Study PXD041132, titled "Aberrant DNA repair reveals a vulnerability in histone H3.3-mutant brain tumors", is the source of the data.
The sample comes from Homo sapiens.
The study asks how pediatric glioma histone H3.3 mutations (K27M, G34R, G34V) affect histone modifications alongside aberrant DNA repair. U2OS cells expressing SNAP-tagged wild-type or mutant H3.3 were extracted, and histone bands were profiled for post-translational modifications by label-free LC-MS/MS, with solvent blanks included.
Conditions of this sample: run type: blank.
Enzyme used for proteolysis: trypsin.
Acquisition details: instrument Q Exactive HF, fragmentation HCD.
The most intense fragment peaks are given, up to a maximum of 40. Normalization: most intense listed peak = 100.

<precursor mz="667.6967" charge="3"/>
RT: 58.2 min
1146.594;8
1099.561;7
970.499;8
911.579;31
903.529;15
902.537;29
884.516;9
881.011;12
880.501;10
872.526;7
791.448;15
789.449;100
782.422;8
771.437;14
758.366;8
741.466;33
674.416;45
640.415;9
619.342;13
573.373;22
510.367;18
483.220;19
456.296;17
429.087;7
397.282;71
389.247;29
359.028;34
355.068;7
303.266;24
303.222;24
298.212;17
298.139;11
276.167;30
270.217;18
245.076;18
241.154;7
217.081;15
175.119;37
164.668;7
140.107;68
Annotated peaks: 175.119 (y1), 276.167 (y2), 389.247 (y3), 573.373 (y4), 674.416 (y5), 789.449 (y6), 902.537 (y7), 1146.594 (y9), 397.282 (b3), 510.367 (b4), 970.499 (b8), 1099.561 (b9), 771.437 (y6-H2O), 884.516 (y7-H2O), 217.081 (int. SE), 245.076 (int. ED), 270.217 (int. LK[+56.0262]-CO), 298.212 (int. LK[+56.0262])
Proposed sequence: VLK[+56.0262]ISEEDELDTK[+56.0262]LTR
Conf.: highly likely
Also possible: none close
Modifications: propionylation on K3 and propionylation on K13 | Calculated mass: 2000.0678 Da | Mass error: +0.3 ppm | Intensity explained: 56% | Bond coverage: 11 of 15 | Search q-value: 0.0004 | Protein: Astrocytic phosphoprotein PEA-15 (PEA15, Q15121) | Species: Homo sapiens | Measured neutral mass: 2000.068 Da | Residues whose order the peaks leave open: V1-K3, S5-E7